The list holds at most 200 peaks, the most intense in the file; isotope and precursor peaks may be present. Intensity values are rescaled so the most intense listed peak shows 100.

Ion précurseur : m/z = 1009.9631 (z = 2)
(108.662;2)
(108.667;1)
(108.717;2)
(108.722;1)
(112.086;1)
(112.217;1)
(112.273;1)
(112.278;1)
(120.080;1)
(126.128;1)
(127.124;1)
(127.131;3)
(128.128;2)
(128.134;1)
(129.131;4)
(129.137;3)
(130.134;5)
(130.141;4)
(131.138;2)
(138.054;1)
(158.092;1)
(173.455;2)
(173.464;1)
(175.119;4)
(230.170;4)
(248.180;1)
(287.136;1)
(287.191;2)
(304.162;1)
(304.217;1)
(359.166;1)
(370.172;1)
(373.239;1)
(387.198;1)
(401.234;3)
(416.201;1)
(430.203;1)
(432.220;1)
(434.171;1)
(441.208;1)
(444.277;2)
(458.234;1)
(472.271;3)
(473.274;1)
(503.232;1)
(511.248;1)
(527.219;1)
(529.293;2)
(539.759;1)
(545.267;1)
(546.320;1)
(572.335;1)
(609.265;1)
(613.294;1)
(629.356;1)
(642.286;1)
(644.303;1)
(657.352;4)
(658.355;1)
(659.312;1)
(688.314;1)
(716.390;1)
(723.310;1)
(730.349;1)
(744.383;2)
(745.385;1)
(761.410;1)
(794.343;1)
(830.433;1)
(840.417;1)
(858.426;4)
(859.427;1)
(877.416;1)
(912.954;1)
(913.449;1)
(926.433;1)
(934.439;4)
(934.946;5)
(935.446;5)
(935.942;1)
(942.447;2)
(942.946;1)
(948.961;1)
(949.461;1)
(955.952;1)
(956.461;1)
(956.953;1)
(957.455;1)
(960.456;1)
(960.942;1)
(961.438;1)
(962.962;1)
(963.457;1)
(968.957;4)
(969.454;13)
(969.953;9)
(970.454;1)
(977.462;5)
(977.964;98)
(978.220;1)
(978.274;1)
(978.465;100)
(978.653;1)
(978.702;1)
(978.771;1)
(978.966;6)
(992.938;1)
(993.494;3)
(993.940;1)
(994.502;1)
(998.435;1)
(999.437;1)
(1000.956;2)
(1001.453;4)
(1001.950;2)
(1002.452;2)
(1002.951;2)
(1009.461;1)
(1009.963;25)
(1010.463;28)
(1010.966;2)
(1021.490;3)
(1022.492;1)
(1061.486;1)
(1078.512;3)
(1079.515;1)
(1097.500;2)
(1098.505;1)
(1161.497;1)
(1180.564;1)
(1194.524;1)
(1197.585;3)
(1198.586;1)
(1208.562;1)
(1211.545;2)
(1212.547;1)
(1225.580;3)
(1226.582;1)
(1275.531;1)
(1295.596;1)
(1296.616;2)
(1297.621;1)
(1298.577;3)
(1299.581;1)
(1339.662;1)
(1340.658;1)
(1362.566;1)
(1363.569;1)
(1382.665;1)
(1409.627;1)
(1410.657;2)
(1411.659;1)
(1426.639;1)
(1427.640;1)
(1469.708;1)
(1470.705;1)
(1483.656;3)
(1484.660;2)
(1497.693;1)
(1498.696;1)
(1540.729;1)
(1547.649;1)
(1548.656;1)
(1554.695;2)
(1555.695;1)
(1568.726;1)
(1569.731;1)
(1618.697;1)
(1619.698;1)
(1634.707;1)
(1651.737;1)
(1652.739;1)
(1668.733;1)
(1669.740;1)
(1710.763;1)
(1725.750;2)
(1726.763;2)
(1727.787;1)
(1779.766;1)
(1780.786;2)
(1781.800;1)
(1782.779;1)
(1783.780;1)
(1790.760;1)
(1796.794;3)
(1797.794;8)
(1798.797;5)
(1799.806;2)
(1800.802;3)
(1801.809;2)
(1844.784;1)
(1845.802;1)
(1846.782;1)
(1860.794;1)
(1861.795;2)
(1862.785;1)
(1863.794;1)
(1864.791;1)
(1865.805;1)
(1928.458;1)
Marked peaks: immonium R-NH3 112.086, immonium F 120.080, tag reporter 126.128, tag reporter 127.124, tag reporter 127.131, tag reporter 128.128, tag reporter 128.134, tag reporter 129.131, tag reporter 129.137, tag reporter 130.134, tag reporter 130.141, tag reporter 131.138, y1-NH3 158.092, y1 175.119, cleaved tag 230.170, y2-NH3 287.136, b1 287.191, y2 304.162, a2 373.239, y3-CH4SO 387.198, b2 401.234, y3-NH3 434.171, a3 444.277, y4-CH4SO 458.234, b3 472.271, b3 13C 473.274, b4 529.293, y5-CH4SO 545.267, y5 609.265, a5 629.356, b5 657.352, b5 13C 658.355, y6-CH4SO 659.312, a6 716.390, y6 723.310, y7-CH4SO 730.349, b6 744.383, b6 13C 745.385, y7 794.343, a7 830.433, b7-H2O 840.417, b7 858.426, b7 13C 859.427, y8-CH4SO 877.416, y9-CH4SO 934.439, parent-CH4SO++ 977.964, parent-CH4SO++ 13C 978.465, a8 993.494, a8 13C 994.502, y9 998.435, y9 13C 999.437, parent-H2O++ 1000.956, parent-NH3++ 1001.453, parent-NH3++ 13C 1001.950, parent-NH3++ 13C2 1002.452, parent-NH3++ 13C3 1002.951, parent++ 1009.963, parent++ 13C 1010.463, parent++ 13C2 1010.966, b8 1021.490, b8 13C 1022.492, b9-NH3 1061.486, b9 1078.512, b9 13C 1079.515, y10-CH4SO 1097.500, y10-CH4SO 13C 1098.505, y10 1161.497, a10 1197.585, a10 13C 1198.586, b10-NH3 1208.562, y11-CH4SO 1211.545, y11-CH4SO 13C 1212.547, b10 1225.580, b10 13C 1226.582, y11 1275.531, b11 1296.616, b11 13C 1297.621, y12-CH4SO 1298.577, y12-CH4SO 13C 1299.581, y12 1362.566, y12 13C 1363.569, a12 1382.665, b12 1410.657, b12 13C 1411.659, y13-CH4SO 1426.639, y13-CH4SO 13C 1427.640, y14-CH4SO 1483.656, y14-CH4SO 13C 1484.660, b13 1497.693, b13 13C 1498.696, a14 1540.729, y14 1547.649, y14 13C 1548.656, y15-CH4SO 1554.695, y15-CH4SO 13C 1555.695, b14 1568.726, b14 13C 1569.731, y15 1618.697, y15 13C 1619.698, y16-CH4SO 1668.733, y16-CH4SO 13C 1669.740
Best match: [TMT6plex]-GNAGQSNYGFANSAM[Oxidation]ER (confidence 99%)
PTMs: a TMT 6/10/11-plex tag on the N-terminus and oxidation on M15; Elemental formula: C80[13C]4H128N25[15N]O30S; Calculated mass: 2017.9115 Da; Backbone bonds with an ion: 16 of 16; Taxon: Homo sapiens; Observed mass: 2017.912 Da

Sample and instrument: Sample species: Homo sapiens. Experimental condition: material: sperm from semen; clinical group: normal. The proteins underwent trypsin digestion. Mass spectrometer: Orbitrap Fusion. Fragmentation method: HCD.